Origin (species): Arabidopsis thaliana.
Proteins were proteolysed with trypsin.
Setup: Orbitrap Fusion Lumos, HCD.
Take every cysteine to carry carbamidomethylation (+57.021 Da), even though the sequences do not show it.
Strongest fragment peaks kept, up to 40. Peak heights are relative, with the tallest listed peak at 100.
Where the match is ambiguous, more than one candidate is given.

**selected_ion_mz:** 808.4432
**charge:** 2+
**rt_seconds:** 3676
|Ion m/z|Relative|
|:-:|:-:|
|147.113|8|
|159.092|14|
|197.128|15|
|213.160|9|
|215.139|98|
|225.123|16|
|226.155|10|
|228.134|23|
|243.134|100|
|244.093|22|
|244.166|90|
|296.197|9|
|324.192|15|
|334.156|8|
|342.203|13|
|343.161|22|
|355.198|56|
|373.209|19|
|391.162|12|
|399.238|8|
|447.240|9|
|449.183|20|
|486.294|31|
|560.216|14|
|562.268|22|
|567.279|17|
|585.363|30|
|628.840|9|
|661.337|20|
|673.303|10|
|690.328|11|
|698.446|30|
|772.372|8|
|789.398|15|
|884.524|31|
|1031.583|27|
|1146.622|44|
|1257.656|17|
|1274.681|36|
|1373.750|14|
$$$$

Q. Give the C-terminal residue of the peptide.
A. Lysine (K).

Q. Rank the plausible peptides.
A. ELVQDFWLVIEPK (confidence 0.99)

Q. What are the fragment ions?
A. 147.11 = y1; 159.09 = imm(W); 213.16 = internal LV; 215.14 = a2; 225.12 = b2-18; 226.16 = y2-18; 228.13 = internal VQ; 243.13 = b2; 244.09 = internal QD; 244.17 = y2; 324.19 = b3-18; 334.16 = internal FW; 342.20 = b3; 343.16 = internal VQD; 355.20 = y3-18; 373.21 = y3; 391.16 = internal QDF; 399.24 = internal WLV; 447.24 = internal FWL; 449.18 = internal DFW; 486.29 = y4; 562.27 = internal DFWL; 567.28 = b5-18; 585.36 = y5; 628.84 = y10-18^2; 698.45 = y6; 884.52 = y7; 1146.62 = y9; 1257.66 = y10-17; 1274.68 = y10; 1373.75 = y11

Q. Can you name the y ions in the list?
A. y1, y2, y3, y4, y5, y6, y7, y9, y10 and y11.

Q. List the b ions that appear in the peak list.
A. b2 and b3.

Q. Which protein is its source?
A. Protein YCF54, chloroplastic (YCF54, Q9LVM3), residues 108 to 120; the same sequence is also encoded elsewhere (other genes: 1).